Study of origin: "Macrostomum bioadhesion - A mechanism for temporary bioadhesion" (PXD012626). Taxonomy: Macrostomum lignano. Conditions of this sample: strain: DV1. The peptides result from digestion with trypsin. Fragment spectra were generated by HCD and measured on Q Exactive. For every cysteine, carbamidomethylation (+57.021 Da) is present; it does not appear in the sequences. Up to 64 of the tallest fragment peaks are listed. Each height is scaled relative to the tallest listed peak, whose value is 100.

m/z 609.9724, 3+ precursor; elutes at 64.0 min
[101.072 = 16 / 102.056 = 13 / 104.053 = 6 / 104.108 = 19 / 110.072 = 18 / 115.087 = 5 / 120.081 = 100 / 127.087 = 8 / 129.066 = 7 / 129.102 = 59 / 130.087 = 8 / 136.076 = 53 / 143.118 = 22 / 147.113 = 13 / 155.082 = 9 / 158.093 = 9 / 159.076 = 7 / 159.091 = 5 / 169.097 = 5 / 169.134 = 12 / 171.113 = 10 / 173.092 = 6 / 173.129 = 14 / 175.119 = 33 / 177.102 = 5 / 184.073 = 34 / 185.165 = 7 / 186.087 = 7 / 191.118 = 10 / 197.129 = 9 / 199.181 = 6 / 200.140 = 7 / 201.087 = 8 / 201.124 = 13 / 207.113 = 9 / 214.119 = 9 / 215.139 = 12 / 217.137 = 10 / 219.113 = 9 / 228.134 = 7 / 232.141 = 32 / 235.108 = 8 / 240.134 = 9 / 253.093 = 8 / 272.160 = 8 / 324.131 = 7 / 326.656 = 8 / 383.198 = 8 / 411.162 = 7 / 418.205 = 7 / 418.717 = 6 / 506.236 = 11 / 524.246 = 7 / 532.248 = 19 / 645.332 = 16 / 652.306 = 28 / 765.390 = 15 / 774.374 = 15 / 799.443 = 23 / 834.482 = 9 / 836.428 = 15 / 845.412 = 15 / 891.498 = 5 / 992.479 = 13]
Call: DHASIQLAFAELNADGR (99%)
Modified residues: none; Elemental formula: C78H122N24O27; Theoretical neutral mass: 1826.8911 Da; Intensity explained: 57%; Neutral mass: 1826.895 Da; Residues whose order the peaks leave open: D1-H2, A14-D15
Peak assignments: 101.072 imm(Q) | 102.056 imm(E) | 110.072 imm(H) | 120.081 imm(F) | 158.093 y1-NH3 | 159.076 AS internal | 173.092 AE-CO internal | 173.129 SI-CO internal | 175.119 y1 | 186.087 NA internal | 191.118 AF-CO internal | 200.140 LN-CO internal | 201.087 AE internal | 201.124 SI internal | 219.113 AF internal | 228.134 LN internal | 232.141 y2 | 253.093 b2 | 272.160 ASI internal | 324.131 b3 | 326.656 b6++ | 383.198 b7++ | 411.162 b4 | 418.205 y4 | 418.717 b8++ | 506.236 b5-H2O | 524.246 b5 | 532.248 y5 | 645.332 y6 | 652.306 b6 | 765.390 b7 | 774.374 y7 | 836.428 b8 | 845.412 y8 | 992.479 y9